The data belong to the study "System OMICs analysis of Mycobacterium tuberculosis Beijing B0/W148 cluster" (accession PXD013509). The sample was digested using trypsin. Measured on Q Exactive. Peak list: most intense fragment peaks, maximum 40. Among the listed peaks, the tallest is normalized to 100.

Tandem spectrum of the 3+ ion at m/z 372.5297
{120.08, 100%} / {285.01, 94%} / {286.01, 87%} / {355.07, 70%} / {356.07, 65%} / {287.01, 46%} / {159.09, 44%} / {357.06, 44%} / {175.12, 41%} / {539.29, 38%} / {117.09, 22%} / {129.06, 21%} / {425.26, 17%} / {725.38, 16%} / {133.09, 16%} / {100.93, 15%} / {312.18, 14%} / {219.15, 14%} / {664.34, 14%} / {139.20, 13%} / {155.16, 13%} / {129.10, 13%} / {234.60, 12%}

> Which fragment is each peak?
  175.12 y1 +R
  312.18 y2 +H
  425.26 y3 +L
  539.29 y4 +N
  725.38 y5 +W
  219.15 a2
  120.08 immonium F
  159.09 immonium W

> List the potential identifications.
#1 VFGSWNLHR (prob. 0.99)